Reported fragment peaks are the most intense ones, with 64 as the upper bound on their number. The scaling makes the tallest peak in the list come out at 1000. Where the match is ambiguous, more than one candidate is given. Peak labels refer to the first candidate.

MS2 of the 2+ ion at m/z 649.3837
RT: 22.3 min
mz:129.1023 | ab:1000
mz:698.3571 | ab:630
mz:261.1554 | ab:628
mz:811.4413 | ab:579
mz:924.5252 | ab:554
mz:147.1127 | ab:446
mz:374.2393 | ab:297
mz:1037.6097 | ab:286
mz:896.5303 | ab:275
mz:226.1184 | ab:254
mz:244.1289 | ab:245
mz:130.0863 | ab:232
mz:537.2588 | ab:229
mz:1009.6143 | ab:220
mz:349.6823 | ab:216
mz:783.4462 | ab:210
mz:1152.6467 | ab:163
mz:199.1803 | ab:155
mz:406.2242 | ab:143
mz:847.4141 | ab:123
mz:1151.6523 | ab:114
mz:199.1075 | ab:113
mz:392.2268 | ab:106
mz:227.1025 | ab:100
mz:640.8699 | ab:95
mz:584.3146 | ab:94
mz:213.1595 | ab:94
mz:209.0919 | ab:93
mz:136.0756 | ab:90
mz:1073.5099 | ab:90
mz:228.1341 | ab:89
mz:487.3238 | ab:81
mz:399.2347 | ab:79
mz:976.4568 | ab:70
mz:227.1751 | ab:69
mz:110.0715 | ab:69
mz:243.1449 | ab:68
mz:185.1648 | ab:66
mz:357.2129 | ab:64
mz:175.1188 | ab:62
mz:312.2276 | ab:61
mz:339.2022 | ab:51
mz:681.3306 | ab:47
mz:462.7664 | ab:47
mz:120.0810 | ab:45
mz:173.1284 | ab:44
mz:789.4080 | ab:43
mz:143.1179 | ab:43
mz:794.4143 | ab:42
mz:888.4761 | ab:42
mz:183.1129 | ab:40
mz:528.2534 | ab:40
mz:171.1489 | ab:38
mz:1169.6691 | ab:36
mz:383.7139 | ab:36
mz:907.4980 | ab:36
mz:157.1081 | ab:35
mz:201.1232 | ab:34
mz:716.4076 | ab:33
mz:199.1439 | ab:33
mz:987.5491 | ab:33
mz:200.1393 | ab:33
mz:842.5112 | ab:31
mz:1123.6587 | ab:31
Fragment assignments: {"y1-H2O": 129.1023, "b6": 698.3571, "y2": 261.1554, "b7": 811.4413, "b8": 924.5252, "y1": 147.1127, "y3": 374.2393, "b9": 1037.6097, "a8": 896.5303, "y2-NH3": 244.1289, "y1-NH3": 130.0863, "a9": 1009.6143, "b6²⁺": 349.6823, "a7": 783.4462, "int(II-CO)": 199.1803, "b7²⁺": 406.2242, "b10": 1151.6523, "precursor-NH3²⁺": 640.8699, "b5": 584.3146, "int(NI)": 228.1341, "y4": 487.3238, "b3": 399.2347, "int(II)": 227.1751, "y2-H2O": 243.1449, "y3-NH3": 357.2129, "b6-NH3": 681.3306, "b8²⁺": 462.7664, "b7-NH3": 794.4143, "b8-NH3": 907.4980, "int(NI-CO)": 200.1393, "a10": 1123.6587}
Top candidate: RLEANNIILNK
Reliability: 0.99
Mods: none | Formula: C56H100N18O17 | Cleavages seen: 7 of 10 | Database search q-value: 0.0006 | Protein match: Serine hydroxymethyltransferase (glyA, O27433) | Residues: 332-342 | Order not fixed by the main ion series: R1-E3, A4-N5

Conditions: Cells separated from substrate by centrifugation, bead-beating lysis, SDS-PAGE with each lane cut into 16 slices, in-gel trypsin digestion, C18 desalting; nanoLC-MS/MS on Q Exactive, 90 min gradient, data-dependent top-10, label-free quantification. The sample: organism: SEM1b microbial consortium (Ruminiclostridium thermocellum, Coprothermobacter proteolyticus, Methanothermobacter thermautotrophicus and others); material: cells from culture; medium: spruce cellulose medium; time: 23 h. Cleavage enzyme: trypsin. The measurements used Q Exactive as the mass spectrometer and HCD for fragmentation.